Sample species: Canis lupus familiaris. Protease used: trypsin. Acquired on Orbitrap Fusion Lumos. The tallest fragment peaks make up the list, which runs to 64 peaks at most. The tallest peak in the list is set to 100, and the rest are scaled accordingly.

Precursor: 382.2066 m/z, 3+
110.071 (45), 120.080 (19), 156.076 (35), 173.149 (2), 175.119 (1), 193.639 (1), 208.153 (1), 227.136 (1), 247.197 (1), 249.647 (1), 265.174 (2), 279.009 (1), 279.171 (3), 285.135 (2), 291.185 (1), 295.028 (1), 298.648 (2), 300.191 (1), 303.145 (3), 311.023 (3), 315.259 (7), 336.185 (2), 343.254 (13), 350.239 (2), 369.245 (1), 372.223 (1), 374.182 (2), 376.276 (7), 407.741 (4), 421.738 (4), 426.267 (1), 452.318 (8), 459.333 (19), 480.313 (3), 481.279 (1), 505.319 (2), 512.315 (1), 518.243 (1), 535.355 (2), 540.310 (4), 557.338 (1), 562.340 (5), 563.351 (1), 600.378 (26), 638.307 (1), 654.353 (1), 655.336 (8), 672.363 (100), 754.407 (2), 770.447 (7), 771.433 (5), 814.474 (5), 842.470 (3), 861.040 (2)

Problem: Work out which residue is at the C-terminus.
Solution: Residue: histidine (H).

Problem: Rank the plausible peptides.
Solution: (tmt)-RGNDVAFH [confident, 99%]

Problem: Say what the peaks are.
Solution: 156.076 = y1 +H; 303.145 = y2 +F; 374.182 = y3 +A; 193.639 = b1²⁺ +(tmt)-R; 557.338 = b3 +GN; 279.171 = b3²⁺; 672.363 = b4 +D; 771.433 = b5 +V; 842.470 = b6 +A; 421.738 = b6²⁺; 285.135 = y2-H2O; 426.267 = b2-NH3; 540.310 = b3-NH3; 654.353 = b4-H2O; 655.336 = b4-NH3; 754.407 = b5-NH3; 814.474 = a6; 110.071 = Imm-H; 120.080 = Imm-F

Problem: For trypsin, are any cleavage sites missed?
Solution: Uncut after R1; total 1.

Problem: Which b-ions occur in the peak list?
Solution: b1, b3, b4, b5 and b6.